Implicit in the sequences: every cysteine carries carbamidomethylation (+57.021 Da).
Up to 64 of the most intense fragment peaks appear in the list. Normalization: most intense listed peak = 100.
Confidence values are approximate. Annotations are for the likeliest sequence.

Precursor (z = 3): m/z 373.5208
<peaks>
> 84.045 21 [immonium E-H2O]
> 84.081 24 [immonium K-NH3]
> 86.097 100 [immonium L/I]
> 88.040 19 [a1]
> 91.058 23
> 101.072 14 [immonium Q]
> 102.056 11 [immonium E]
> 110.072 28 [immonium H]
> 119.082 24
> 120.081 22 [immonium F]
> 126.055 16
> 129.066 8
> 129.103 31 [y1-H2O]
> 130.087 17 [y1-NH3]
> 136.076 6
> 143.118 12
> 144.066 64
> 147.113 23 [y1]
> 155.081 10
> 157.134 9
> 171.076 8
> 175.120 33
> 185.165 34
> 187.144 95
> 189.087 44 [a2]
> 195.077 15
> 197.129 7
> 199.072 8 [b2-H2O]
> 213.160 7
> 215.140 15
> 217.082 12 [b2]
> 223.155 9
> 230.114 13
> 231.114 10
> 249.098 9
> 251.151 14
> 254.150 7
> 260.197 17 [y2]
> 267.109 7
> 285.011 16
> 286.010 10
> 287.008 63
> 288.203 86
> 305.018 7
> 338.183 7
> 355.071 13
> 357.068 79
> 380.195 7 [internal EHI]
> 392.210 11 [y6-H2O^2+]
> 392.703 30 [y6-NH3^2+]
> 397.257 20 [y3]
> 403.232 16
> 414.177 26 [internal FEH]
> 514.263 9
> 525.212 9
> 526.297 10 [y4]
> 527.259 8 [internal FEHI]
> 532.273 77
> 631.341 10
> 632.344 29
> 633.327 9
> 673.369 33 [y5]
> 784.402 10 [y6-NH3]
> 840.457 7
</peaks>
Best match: DTTQFEHIK
Reliability: 99%
PTMs: none; Precursor mass error: +0.2 ppm; Matched intensity: 38%; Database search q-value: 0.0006; Species: Verticillium dahliae

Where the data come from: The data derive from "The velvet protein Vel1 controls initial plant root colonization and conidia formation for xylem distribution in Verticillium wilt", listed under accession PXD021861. Organism(s): Verticillium dahliae JR2. Conditions of this sample: strain: JR2; material: vegetative mycelium; medium: potato dextrose medium; time: 72 h growth; extract: GFP-Trap affinity pull-down eluate. The peptides result from digestion with trypsin. Mass spectrometer: Q Exactive HF. Fragmentation method: HCD.